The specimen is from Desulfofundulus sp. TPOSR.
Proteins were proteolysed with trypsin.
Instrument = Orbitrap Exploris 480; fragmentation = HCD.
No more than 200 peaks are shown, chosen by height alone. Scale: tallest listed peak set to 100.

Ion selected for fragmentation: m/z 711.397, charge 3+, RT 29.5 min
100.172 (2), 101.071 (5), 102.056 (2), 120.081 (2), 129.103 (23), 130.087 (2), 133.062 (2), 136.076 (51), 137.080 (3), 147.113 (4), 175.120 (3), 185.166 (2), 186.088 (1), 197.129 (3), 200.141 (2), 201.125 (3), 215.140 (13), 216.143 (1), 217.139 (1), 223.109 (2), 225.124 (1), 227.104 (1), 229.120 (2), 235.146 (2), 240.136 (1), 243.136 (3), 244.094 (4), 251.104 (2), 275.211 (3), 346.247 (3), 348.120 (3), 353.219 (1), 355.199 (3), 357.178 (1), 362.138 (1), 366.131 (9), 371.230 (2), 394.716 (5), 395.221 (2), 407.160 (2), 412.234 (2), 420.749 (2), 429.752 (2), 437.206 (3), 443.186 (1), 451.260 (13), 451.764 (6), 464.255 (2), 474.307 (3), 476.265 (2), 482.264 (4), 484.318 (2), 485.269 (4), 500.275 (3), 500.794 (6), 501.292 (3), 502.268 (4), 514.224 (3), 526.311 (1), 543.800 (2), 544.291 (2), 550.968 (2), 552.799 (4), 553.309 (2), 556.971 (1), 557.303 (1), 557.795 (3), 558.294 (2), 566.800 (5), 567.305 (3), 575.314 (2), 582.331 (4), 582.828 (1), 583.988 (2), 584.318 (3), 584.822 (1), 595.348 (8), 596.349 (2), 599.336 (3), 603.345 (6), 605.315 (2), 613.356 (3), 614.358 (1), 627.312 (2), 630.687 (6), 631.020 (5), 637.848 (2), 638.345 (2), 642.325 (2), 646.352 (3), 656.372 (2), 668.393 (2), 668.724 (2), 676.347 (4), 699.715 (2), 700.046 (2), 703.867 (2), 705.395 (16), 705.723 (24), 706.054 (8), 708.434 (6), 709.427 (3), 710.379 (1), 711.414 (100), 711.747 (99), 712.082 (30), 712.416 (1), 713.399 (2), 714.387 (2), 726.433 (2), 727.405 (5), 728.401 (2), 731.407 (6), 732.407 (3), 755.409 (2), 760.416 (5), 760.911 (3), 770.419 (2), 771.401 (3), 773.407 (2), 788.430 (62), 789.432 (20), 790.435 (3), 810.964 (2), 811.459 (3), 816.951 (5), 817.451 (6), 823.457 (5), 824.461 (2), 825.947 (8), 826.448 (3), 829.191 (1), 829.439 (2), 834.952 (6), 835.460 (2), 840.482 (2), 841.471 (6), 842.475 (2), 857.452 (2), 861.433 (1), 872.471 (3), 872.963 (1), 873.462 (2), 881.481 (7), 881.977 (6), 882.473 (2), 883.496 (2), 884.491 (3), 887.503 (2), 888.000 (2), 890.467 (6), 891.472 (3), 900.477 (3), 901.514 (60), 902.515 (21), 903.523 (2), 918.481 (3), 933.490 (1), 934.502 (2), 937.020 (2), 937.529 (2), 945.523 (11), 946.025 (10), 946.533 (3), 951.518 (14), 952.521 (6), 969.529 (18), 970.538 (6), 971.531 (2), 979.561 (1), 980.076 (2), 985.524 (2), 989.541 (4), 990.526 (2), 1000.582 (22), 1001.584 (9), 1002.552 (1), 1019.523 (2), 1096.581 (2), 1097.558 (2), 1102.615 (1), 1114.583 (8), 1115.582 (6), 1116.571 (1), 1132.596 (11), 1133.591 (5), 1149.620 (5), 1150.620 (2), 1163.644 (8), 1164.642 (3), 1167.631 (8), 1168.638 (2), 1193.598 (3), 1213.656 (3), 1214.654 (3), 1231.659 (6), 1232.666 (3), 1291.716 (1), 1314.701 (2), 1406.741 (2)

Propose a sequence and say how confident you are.
EIKEILDQYVIGQEQAKK
Conf.: very high

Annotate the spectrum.
101.071 [imm(Q)], 102.056 [a1], 129.103 [y1-H2O], 130.087 [y1-NH3], 136.076 [imm(Y)], 137.080 [imm(Y) M+1], 147.113 [y1], 186.088 [int(GQ)], 200.141 [int(AK)], 201.125 [int(LD-CO)], 215.140 [a2], 216.143 [a2 M+1], 225.124 [b2-H2O], 229.120 [int(LD)], 243.136 [b2], 244.094 [int(DQ)], 275.211 [y2], 346.247 [y3], 353.219 [b3-H2O], 357.178 [int(LDQ)], 371.230 [b3], 394.716 [y7++], 395.221 [y7++ M+1], 407.160 [int(DQY)], 412.234 [b7-H2O++], 451.260 [y8++], 451.764 [y8++ M+1], 474.307 [y4], 476.265 [b8-H2O++], 482.264 [b4-H2O], 484.318 [int(IKEI)], 485.269 [b8++], 500.275 [b4], 500.794 [y9++], 501.292 [y9++ M+1], 557.795 [b9-H2O++], 558.294 [b9-H2O++ M+1], 566.800 [b9++], 567.305 [b9++ M+1], 582.331 [y10++], 582.828 [y10++ M+1], 595.348 [b5-H2O], 596.349 [b5-H2O M+1], 603.345 [y5], 613.356 [b5], 614.358 [b5 M+1], 630.687 [y16+++], 631.020 [y16+++ M+1], 637.848 [y11-NH3++], 638.345 [y11-NH3++ M+1], 646.352 [y11++], 703.867 [y12++], 705.395 [precursor-H2O+++], 705.723 [precursor-NH3+++], 706.054 [precursor-NH3+++ M+1], 708.434 [b6-H2O], 709.427 [b6-NH3], 713.399 [y6-H2O], 714.387 [y6-NH3], 726.433 [b6], 731.407 [y6], 732.407 [y6 M+1], 760.416 [y13++], 760.911 [y13++ M+1], 770.419 [y7-H2O], 771.401 [y7-NH3], 788.430 [y7], 789.432 [y7 M+1], 790.435 [y7 M+2], 816.951 [y14++], 817.451 [y14++ M+1], 823.457 [b7-H2O], 824.461 [b7-H2O M+1], 841.471 [b7], 842.475 [b7 M+1], 872.471 [y15-H2O++], 881.481 [y15++], 881.977 [y15++ M+1], 882.473 [y15++ M+2], 883.496 [y8-H2O], 884.491 [y8-NH3], 901.514 [y8], 902.515 [y8 M+1], 903.523 [y8 M+2], 937.020 [y16-NH3++], 937.529 [y16-NH3++ M+1], 945.523 [y16++], 946.025 [y16++ M+1], 946.533 [y16++ M+2], 951.518 [b8-H2O], 952.521 [b8-H2O M+1], 969.529 [b8], 970.538 [b8 M+1], 1000.582 [y9], 1001.584 [y9 M+1], 1114.583 [b9-H2O], 1115.582 [b9-H2O M+1], 1132.596 [b9], 1133.591 [b9 M+1], 1163.644 [y10], 1164.642 [y10 M+1], 1213.656 [b10-H2O], 1214.654 [b10-H2O M+1], 1231.659 [b10], 1232.666 [b10 M+1], 1291.716 [y11], 1406.741 [y12]